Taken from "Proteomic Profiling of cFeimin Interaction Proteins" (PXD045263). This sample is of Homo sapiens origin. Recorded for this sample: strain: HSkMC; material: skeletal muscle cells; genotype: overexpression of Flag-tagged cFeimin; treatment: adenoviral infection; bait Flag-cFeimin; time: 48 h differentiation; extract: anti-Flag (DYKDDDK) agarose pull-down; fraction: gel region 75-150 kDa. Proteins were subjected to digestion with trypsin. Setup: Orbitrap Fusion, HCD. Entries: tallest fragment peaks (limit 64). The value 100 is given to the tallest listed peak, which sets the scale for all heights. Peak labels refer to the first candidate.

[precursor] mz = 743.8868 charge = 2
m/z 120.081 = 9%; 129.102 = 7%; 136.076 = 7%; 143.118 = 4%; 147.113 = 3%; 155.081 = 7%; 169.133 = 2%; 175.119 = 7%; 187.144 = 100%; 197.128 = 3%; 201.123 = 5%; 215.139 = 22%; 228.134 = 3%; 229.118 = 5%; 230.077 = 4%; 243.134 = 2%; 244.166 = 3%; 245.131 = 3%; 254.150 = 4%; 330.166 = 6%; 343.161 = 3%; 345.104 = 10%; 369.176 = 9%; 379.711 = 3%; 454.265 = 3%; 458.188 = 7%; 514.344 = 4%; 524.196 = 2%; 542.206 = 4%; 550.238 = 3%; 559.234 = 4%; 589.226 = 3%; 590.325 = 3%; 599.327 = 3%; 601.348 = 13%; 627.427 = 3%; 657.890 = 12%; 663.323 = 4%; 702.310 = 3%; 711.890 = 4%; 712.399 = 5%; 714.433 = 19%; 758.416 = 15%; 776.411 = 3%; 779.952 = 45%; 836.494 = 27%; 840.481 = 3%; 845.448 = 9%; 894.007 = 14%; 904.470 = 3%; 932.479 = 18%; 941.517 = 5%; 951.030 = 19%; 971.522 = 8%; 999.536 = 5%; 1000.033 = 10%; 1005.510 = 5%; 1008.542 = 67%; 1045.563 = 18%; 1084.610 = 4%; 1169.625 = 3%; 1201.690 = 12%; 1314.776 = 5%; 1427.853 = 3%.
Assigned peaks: 175.12 y_1 +R; 550.24 y_4 +NNM[Oxidation]; 663.32 y_5 +L; 776.41 y_6 +L; 904.47 y_7 +Q; 1005.51 y_8 +T; 155.08 b_2 +PG; 254.15 b_3 +V; 369.18 b_4 +D; 599.33 y_5-CH4SO; 941.52 y_8-CH4SO; 1169.63 y_10-CH4SO; 711.89 parent-CH4SO++
Top candidate: PGVDLTQLLNNM[Oxidation]R (90%)
Modifications: oxidation on M12; Molecular formula: C62H107N19O21S; Mass error: -1.3 ppm; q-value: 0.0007; Species: Homo sapiens; Specificity: one end was not made by the enzyme; Stretches of unproven order: P1-G2, N10-M12